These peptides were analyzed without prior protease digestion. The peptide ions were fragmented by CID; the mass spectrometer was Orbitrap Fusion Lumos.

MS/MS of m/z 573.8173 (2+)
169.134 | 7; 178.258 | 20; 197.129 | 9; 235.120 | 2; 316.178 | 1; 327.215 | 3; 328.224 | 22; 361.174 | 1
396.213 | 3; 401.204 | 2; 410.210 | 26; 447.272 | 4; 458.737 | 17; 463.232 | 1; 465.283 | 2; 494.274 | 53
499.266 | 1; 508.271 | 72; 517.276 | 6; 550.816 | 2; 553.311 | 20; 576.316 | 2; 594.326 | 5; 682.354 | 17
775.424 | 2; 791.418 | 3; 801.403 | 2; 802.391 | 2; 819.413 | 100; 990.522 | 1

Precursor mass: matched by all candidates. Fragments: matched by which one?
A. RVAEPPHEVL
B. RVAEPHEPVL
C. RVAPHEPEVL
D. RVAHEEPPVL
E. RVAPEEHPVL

Answer: E
Count the b and y ions that match: 6 for A, 9 for B, 4 for C, 7 for D and 11 for E.

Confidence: high
Fragment annotation:
internal PV-CO: 169.13
internal PV: 197.13
internal HP: 235.12
b3: 327.22
y3: 328.22
b7-H2O++: 401.20
b7++: 410.21
y4-H2O: 447.27
b8++: 458.74
internal EHPV: 463.23
y4: 465.28
b9-H2O++: 499.27
b9++: 508.27
b5: 553.31
y5-H2O: 576.32
y5: 594.33
b6: 682.35
a7: 791.42
b7-H2O: 801.40
b7-NH3: 802.39
b7: 819.41
y9: 990.52